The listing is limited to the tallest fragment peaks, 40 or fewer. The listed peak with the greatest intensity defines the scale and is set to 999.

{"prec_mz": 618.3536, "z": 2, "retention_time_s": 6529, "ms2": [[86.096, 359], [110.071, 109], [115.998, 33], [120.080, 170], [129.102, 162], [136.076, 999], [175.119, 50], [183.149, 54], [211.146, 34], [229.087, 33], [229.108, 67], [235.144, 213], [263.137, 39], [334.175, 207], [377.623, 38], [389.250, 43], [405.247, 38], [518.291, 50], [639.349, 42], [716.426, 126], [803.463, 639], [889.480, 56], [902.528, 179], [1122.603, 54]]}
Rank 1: LGYVSVVETLR
ID confidence: 99%
Not ruled out: -
Precursor error: +0.4 ppm; Matched intensity: 78%; Backbone bonds with an ion: 7 of 10; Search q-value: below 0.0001; Protein: AO13 ankyrin (unc-44, Q17343); Observed mass: 1234.693 Da; Order not shown by the fragments: G2-Y3, T9-L10
Explained peaks: imm(L/I) (86.10), imm(Y) (136.08), y1 (175.12), int YV-CO (235.14), int YV (263.14), b3 (334.18), y3 (389.25), y4 (518.29), y6 (716.43), y7 (803.46), y8 (902.53), y10 (1122.60)

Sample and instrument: The specimen is from Caenorhabditis elegans. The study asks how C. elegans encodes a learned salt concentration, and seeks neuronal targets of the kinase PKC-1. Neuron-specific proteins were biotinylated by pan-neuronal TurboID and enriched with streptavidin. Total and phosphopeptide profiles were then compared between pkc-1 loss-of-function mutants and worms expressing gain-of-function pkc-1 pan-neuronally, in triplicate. The sample: material: whole animals, neuronal proteins labelled by TurboID; genotype: pan-neuronal pkc-1(A160E) gain of function; pan-neuronal TurboID; time: young adult; extract: streptavidin-enriched proteins, total peptides. Cleaved with trypsin. Instrument used: Q Exactive HF. Fragmentation used: HCD.